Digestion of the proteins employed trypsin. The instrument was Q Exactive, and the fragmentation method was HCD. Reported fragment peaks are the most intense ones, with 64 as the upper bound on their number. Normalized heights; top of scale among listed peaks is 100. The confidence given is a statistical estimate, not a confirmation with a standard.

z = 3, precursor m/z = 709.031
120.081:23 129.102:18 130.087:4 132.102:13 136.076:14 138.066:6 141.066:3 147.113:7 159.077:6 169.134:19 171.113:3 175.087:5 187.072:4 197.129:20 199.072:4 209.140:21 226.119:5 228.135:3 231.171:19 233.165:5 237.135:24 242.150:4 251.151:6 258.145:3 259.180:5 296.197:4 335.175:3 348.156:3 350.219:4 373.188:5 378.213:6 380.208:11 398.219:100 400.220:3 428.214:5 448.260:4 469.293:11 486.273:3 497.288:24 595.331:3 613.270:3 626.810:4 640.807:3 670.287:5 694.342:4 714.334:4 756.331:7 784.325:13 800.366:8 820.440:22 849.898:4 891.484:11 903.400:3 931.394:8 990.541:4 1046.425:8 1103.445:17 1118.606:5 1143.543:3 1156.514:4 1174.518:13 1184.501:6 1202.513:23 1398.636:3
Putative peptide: FLHVPDTFEGHFDGVPVVL, probability 0.99
Molecular formula: C102H145N23O27; Calculated mass: 2124.0680 Da; Matched intensity: 38%; Backbone bonds with an ion: 8 of 18; Precursor neutral mass: 2124.071 Da; Cleavage: one end was not made by the enzyme; Stretches of unproven order: F1-H3, P5-G10, F12-G14, P16-V17
Peak identities:
- 120.081: F immonium
- 132.102: y1
- 231.171: y2
- 233.165: a2
- 296.197: int(VPV)
- 350.219: int(LHV)
- 380.208: b3-18
- 398.219: b3
- 469.293: a4
- 497.288: b4
- 640.807: b11^2+
- 800.366: b14^2+
- 849.898: b15^2+
- 1143.543: b10